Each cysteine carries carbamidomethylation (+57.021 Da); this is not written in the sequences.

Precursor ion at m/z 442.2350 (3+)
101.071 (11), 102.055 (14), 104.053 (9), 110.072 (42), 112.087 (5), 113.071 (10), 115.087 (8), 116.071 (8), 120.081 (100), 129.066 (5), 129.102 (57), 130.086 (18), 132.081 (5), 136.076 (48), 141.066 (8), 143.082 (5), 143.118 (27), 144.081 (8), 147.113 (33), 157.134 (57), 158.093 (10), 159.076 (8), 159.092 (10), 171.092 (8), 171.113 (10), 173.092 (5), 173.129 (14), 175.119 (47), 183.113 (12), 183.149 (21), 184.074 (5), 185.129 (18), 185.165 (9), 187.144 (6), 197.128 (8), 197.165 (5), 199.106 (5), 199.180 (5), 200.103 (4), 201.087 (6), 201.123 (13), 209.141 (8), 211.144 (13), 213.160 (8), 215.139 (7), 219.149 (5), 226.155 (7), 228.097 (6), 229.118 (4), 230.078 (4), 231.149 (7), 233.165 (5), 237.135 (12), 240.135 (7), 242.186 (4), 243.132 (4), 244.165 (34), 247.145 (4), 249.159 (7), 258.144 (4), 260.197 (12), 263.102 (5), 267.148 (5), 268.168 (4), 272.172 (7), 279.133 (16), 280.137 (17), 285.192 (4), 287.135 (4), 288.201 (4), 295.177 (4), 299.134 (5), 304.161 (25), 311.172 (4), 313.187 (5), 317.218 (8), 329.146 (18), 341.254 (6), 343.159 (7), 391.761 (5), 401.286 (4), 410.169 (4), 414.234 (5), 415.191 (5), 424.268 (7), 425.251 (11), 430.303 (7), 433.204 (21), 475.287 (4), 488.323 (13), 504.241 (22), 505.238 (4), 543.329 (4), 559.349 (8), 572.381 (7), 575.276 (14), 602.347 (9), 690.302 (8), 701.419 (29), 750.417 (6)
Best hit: KIVFFDAAEER
Confidence in the match: 0.99
Other contenders: none in contention
Mods: none; Molecular formula: C61H93N15O18; Monoisotopic mass: 1323.6823 Da; Precursor mass error: +0.7 ppm; Intensity explained: 25%; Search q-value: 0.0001; Taxon: Neurospora crassa; Measured neutral mass: 1323.683 Da; Stretches of unproven order: K1-I2
Marked peaks:
mz,ion
102.06,E immonium
112.09,R-NH3 immonium
120.08,F immonium
158.09,y1-NH3
175.12,y1
242.19,b2
287.14,y2-NH3
304.16,y2
341.25,b3
410.17,int(FFD)
415.19,y3-H2O
433.20,y3
488.32,b4
504.24,y4
575.28,y5
690.30,y6
750.42,b6

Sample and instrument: In terms of species, the sample is from Neurospora crassa. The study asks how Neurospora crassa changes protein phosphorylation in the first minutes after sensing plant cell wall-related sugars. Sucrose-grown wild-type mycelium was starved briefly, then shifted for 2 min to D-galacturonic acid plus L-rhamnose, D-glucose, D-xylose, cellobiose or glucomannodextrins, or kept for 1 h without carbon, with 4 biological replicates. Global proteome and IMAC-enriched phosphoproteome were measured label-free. Recorded for this sample: strain: FGSC 2489; genotype: wild type; medium: Vogel's salts, pre-grown on 2% sucrose; treatment: glucomannodextrins; dose: 2 mM; time: 2 minute. Proteins were subjected to digestion with trypsin. Analysis was carried out on Q Exactive.